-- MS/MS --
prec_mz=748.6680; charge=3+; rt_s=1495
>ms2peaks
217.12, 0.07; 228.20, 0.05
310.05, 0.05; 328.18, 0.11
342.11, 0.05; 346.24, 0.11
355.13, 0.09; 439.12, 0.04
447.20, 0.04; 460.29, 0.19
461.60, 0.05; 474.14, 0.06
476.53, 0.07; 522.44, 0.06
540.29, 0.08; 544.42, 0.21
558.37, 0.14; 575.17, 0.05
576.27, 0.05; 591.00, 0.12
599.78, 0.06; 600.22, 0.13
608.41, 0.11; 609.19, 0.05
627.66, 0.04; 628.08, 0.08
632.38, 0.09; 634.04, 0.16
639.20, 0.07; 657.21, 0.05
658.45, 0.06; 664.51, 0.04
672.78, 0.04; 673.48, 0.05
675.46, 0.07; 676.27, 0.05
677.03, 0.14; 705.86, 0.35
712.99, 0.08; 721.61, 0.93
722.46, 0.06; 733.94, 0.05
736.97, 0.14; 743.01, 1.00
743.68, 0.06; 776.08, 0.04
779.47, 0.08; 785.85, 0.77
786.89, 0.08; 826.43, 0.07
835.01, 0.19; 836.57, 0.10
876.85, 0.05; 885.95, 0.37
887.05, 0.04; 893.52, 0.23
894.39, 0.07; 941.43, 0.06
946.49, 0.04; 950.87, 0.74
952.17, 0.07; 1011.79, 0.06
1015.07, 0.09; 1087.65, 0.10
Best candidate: ESEETVKPEQHGGGFGDNGGGR
Assignment confidence: very strong, 99%
PTMs: none | Formula: C91H138N30O37 | Share of listed intensity explained: 59% | Bonds covered: 13 of 21 | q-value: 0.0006 | Measured neutral mass: 2242.982 Da | Order taken from the database: P8-E9, H11-G12, G16-D17, N18-R22
Peak assignments:
mz,ion
743.01,precursor-H2O(3+)
721.61,y15(2+)
785.85,y16(2+)
705.86,y21(3+)
893.52,y10
544.42,y12(2+)
835.01,y17(2+)
460.29,y5
634.04,y19(3+) or b18(3+)
558.37,b5-H2O or y6-NH3
591.00,y18(3+)
346.24,y4 or b3
328.18,b3-H2O or y4-H2O
608.41,y13(2+)
836.57,y9
1087.65,y12
632.38,y7
779.47,y8
675.46,b6
894.39,y10 iso1
217.12,b2
576.27,b5

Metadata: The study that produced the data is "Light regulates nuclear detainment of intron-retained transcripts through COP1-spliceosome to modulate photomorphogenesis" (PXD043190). The sample derives from Arabidopsis thaliana. Conditions of this sample: genotype: DCS4 overexpression (Flag tag); treatment: immunoprecipitation bait DCS4 (Flag tag). Digest: trypsin. Peptides were fragmented with HCD and the spectra were recorded on Orbitrap Fusion. Expect fragment mass errors of up to 0.5 m/z.